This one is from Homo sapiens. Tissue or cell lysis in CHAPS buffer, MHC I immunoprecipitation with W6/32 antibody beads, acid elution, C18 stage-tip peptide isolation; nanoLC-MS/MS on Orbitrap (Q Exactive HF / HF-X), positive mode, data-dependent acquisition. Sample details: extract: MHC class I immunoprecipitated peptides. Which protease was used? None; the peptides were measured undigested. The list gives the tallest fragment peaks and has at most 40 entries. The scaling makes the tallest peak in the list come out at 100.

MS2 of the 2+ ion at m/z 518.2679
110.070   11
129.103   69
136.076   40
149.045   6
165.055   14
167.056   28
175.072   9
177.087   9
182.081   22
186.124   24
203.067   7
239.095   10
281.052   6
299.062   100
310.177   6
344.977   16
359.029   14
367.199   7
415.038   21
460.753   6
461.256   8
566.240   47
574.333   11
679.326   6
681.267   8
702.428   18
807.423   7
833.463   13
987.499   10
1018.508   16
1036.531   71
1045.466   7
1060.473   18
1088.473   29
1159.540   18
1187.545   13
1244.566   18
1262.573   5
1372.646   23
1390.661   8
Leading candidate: DSMKRLQSA [0.90]
PTMs: none
Chemical formula: C41H74N14O15S
Calculated monoisotopic mass: 1034.5179 Da
Error: +3.2 ppm
Share of listed intensity explained: 9%
From protein: Large ribosomal subunit protein uL18m (MRPL18, Q9H0U6)
Taxon: Homo sapiens
Measured neutral mass: 1034.521 Da
Stretches of unproven order: R5-Q7, S8-A9
Peak annotations: 175.072 [a(2)] | 177.087 [y(2)] | 203.067 [b(2)] | 460.753 [y(8)^2] | 574.333 [y(5)] | 702.428 [y(6)] | 833.463 [y(7)]
Likely also present: RMYDDRNHVGKY, charge 3, m/z 518.58; its peaks: 182.081 [y(1)] | 310.177 [y(2)] | 367.199 [y(3)] | 566.240 [b(4)] | 681.267 [b(5)] | 1088.473 [b(8)] | 1187.545 [b(9)] | 1244.566 [b(10)]